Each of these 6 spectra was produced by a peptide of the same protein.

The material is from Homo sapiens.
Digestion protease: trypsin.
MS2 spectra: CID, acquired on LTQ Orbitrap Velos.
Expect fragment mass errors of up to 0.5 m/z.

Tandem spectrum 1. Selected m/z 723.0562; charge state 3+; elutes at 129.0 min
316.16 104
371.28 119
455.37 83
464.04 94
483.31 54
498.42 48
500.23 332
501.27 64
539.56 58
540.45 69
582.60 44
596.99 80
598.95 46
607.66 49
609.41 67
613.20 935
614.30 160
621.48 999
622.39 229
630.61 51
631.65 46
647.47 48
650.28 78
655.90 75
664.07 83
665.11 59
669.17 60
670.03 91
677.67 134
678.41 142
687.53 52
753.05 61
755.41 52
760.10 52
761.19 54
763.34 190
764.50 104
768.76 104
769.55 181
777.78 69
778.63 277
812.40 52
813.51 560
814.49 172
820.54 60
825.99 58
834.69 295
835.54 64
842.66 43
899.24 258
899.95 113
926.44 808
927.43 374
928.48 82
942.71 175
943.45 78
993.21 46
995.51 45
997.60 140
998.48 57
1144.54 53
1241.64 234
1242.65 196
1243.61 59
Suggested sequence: AHQANQLYPFAISLIESVR(+10.01) (prob. 0.99)
Matched peaks: y3 371.28; y4 500.23; y5 613.20; y7 813.51; y9 997.60; y10 1144.54; b6 650.28; b7 763.34; b12++ 677.67; b15++ 834.69; b16++ 899.24; b17++ 942.71; y4-NH3 483.31; b8++ or y8++ 464.04; y11++ or b11++ 621.48; y8 or b8 926.44; y11 or b11 1241.64; y4 13C 501.27; y5 13C 614.30; b7 13C 764.50; y7 13C 814.49; y9 13C 998.48

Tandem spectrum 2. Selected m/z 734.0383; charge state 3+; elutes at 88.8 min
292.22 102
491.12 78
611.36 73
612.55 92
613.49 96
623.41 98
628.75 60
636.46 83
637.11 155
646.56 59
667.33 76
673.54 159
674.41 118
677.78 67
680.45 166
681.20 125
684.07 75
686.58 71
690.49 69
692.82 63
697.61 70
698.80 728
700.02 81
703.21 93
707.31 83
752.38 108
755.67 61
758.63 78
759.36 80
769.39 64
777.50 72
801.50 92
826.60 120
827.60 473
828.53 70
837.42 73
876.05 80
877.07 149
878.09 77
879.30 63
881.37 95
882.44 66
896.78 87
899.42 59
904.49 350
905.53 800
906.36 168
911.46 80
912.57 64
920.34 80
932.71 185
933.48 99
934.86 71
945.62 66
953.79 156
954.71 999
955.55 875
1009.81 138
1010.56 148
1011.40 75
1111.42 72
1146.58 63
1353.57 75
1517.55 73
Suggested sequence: YQVGVHYELTEEEK(+4.03)FYR(+6.02) (prob. 0.99)
Matched peaks: y3 491.12; y4 623.41; y5 752.38; y6 881.37; y8 1111.42; y10 1353.57; y11++ 759.36; y12++ 827.60; y13++ 877.07; y14++ 905.53; y15++ 954.71; y15+++ 637.11; b2 292.22; b6-NH3 667.33; y7 or b16++ 1010.56; y6 13C 882.44

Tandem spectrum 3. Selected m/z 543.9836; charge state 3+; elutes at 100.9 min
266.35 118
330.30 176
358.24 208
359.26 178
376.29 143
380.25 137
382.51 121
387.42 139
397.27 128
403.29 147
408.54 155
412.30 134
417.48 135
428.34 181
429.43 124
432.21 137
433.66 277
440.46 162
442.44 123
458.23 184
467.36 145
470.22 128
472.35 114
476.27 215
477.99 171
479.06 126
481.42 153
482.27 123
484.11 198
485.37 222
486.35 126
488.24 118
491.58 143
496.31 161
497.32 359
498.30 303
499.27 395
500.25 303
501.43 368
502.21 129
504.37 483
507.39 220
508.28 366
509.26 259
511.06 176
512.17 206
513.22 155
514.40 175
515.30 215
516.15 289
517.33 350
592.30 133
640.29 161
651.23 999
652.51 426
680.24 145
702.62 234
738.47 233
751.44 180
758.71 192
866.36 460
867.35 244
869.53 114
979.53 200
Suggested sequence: LIR(+10.01)GWDDLFNK(+8.01)VK(+8.01) (prob. 0.99)
Matched peaks: y4 504.37; y5 651.23; y7++ 440.46; y11++ 702.62; b6 751.44; b7 866.36; b7++ 433.66; b8 979.53; b12++ 738.47; b6++ or b3-NH3 376.29; b7 13C 867.35

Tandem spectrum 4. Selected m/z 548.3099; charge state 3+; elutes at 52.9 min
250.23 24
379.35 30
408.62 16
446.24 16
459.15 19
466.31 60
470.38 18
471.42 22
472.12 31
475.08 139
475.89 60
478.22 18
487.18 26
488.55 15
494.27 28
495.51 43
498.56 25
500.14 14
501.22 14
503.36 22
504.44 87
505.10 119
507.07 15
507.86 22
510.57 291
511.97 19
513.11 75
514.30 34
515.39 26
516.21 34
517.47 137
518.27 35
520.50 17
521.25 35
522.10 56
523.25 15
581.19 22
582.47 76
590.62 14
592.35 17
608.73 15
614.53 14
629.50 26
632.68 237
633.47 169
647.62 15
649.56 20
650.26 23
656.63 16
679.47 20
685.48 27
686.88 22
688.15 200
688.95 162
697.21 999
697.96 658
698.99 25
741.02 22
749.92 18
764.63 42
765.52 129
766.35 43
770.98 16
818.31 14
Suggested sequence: IK(+8.01)ETVDQVEELR(+10.01)R(+10.01) (prob. 0.98)
Matched peaks: y7++ 475.08; y9++ 582.47; y10++ 632.68; y11++ 697.21; y12++ 765.52; y12+++ 510.57; b2 250.23; b3 379.35

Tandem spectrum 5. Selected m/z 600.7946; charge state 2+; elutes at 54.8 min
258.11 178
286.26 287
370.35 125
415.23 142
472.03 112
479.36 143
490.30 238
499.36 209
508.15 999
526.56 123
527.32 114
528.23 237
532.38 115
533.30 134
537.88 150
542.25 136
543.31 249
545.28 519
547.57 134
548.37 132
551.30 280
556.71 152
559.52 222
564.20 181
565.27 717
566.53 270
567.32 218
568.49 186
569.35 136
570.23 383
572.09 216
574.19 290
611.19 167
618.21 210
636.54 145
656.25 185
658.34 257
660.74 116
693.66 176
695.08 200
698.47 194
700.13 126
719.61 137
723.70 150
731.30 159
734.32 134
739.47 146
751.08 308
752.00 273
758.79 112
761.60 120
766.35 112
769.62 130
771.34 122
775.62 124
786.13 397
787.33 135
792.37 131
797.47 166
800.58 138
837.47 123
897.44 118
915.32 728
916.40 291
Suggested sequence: VWEQIDQM(+15.99)K(+8.01) (prob. 0.99)
Matched peaks: y4 545.28; y5 658.34; y6 786.13; y7 915.32; b2 286.26; b3 415.23; b4 543.31; b5 656.25; b6 771.34; a2 258.11; y6 13C 787.33; y7 13C 916.40

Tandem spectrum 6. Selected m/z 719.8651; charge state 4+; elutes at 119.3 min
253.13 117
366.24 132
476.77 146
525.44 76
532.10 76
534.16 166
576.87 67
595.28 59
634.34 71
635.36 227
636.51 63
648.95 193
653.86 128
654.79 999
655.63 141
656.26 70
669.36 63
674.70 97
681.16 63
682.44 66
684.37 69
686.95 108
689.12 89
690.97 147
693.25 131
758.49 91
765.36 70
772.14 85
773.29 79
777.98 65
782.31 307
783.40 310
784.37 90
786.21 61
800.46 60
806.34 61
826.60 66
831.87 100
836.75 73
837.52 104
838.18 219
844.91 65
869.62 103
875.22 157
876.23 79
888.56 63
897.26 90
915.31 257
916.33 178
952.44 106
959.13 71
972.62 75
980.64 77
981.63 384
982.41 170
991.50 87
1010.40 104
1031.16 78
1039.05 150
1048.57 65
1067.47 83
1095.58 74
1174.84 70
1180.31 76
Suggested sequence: DHLYGTLDPNTR(+10.01)EWTDGLFTHVLR(+10.01) (prob. 0.99)
Matched peaks: y4 534.16; y5 635.36; y6 782.31; y8 952.44; y8++ 476.77; y9 1067.47; y16++ 981.63; y16+++ 654.79; y18++ 1095.58; y20++ 1174.84; y20+++ 783.40; b2 253.13; b3 366.24; b7 800.46; b8 915.31; b17++ 991.50; y6-NH3 765.36; b8-H2O 897.26; y17++ or b18-H2O++ 1039.05; y5 13C 636.51; b8 13C 916.33

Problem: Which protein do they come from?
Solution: Cytoplasmic dynein 1 heavy chain 1 (DYNC1H1, Q14204).